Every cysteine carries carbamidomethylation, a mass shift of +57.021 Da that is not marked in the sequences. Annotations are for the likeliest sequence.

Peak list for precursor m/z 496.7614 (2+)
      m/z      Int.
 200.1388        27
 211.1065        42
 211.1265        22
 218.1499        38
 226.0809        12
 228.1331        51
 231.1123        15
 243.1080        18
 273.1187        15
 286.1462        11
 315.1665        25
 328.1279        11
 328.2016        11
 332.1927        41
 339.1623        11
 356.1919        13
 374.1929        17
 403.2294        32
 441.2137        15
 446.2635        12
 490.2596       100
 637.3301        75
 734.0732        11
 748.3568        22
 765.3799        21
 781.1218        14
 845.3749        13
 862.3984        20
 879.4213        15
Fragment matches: 218.15 [y2 +AK] | 332.19 [y3 +N] | 403.23 [y4 +A] | 490.26 [y5 +S] | 637.33 [y6 +F] | 765.38 [y7 +Q] | 879.42 [y8 +N] | 228.13 [b2 +LN] | 356.19 [b3 +Q] | 315.17 [y3-NH3] | 748.36 [y7-NH3] | 374.19 [y7-H2O^2+] | 862.40 [y8-NH3] | 211.11 [b2-NH3] | 339.16 [b3-NH3] | 200.14 [a2] | 328.20 [a3] | 243.11 [internal NQ] | 273.12 [internal SAN]
Sequence: LNQFSANAK (confidence 0.99)
Elemental formula: C43H69N13O14
Monoisotopic mass: 991.5087 Da
Error: -0.4 ppm
Matched intensity: 82%
Cleavages seen: 7 of 8
Protein: Carboxyl-terminal-processing protease (ctpA, P42784)
Position in protein: 221-229
Measured neutral mass: 991.508 Da

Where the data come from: Organisms in this study: Synechococcus sp. and Picosynechococcus sp. PCC 7002. Sample details: strain: PCC 7002; material: cells; medium: A+ medium, 37 °C, continuous light; treatment: biotin-phenol 2.5 mM 30 min then H2O2 10 mM 1 min (APEX2 labelling); extract: streptavidin enrichment of biotinylated proteins, on-bead trypsin digest. The protease used was trypsin. The instrument in this experiment was Q Exactive HF-X. The software merged each recognised isotope cluster into one peak at charge 1.